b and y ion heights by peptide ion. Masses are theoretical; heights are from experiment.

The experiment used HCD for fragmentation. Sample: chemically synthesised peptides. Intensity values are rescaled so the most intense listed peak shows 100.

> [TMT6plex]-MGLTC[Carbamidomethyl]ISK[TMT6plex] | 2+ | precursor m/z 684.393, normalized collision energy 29
* (361.211, 100%) b1
* (376.276, 52%) y1
* (418.232, 36%) b2
* (463.308, 67%) y2
* (531.316, 76%) b3
* (576.392, 29%) y3
* (632.364, 43%) b4
* (736.422, 46%) y4
* (792.395, 24%) b5
* (837.470, 70%) y5
* (905.479, 49%) b6
* (950.554, 13%) y6
* (992.511, 15%) b7
* (1007.576, 61%) y7

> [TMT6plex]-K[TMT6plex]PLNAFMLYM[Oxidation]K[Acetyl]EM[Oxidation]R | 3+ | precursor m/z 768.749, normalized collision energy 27
* (175.119, 5%) y1
* (294.218, 13%) b1²⁺
* (322.154, 9%) y2
* (384.673, 2%) y5²⁺
* (399.286, 8%) b3²⁺
* (451.197, 2%) y3
* (456.308, 15%) b4²⁺
* (466.204, 5%) y6²⁺
* (491.826, 24%) b5²⁺
* (522.746, 3%) y7²⁺
* (565.360, 48%) b6²⁺
* (587.428, 10%) b1
* (588.267, 1%) y8²⁺
* (621.302, 5%) y4
* (630.881, 54%) b7²⁺
* (687.423, 50%) b8²⁺
* (768.954, 100%) b9²⁺
* (842.472, 4%) b10²⁺
* (859.409, 3%) y13²⁺
* (911.608, 2%) b4
* (927.525, 3%) b11²⁺
* (931.401, 11%) y6
* (982.645, 2%) b5
* (992.046, 5%) b12²⁺
* (1044.485, 7%) y7
* (1065.564, 2%) b13²⁺
* (1129.713, 3%) b6
* (1175.526, 4%) y8
* (1260.754, 2%) b7
* (1373.838, 1%) b8

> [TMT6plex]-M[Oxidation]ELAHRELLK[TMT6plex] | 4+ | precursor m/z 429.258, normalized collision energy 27
* (245.184, 3%) y2²⁺
* (342.220, 19%) y6³⁺
* (365.899, 11%) y7³⁺
* (371.529, 10%) b7³⁺
* (376.276, 56%) y1
* (377.206, 12%) b1
* (403.594, 7%) y8³⁺
* (409.224, 14%) b8³⁺
* (444.297, 13%) y5²⁺
* (446.918, 4%) b9³⁺
* (489.360, 16%) y2
* (506.248, 53%) b2
* (512.827, 77%) y6²⁺
* (548.345, 100%) y7²⁺
* (556.790, 7%) b7²⁺
* (602.444, 2%) y3
* (604.887, 6%) y8²⁺
* (613.332, 12%) b8²⁺
* (619.332, 8%) b3
* (669.409, 1%) y9²⁺
* (690.369, 3%) b4
* (731.486, 1%) y4

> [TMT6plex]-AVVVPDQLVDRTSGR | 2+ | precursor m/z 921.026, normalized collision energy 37
* (175.119, 17%) y1
* (301.207, 46%) b1
* (400.276, 61%) b2
* (420.220, 22%) y4
* (499.344, 100%) b3
* (516.283, 17%) y9²⁺
* (576.321, 34%) y5
* (598.413, 78%) b4
* (671.857, 7%) y12²⁺
* (810.492, 37%) b6
* (833.970, 20%) b14²⁺
* (903.501, 22%) y8
* (1031.559, 15%) y9
* (1243.639, 7%) y11
* (1265.730, 7%) b10

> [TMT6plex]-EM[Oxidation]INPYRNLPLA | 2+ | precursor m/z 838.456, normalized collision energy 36
* (203.139, 13%) y2
* (300.192, 60%) y3
* (359.213, 75%) b1
* (413.276, 4%) y4
* (506.248, 19%) b2
* (575.300, 13%) b7²⁺
* (619.332, 13%) b3
* (632.321, 19%) b8²⁺
* (683.420, 23%) y6
* (688.863, 20%) b9²⁺
* (733.375, 61%) b4
* (737.390, 11%) b10²⁺
* (793.932, 9%) b11²⁺
* (846.483, 8%) y7
* (943.536, 100%) y8
* (993.491, 8%) b6
* (1057.579, 61%) y9
* (1170.663, 43%) y10
* (1263.635, 4%) b8
* (1317.698, 5%) y11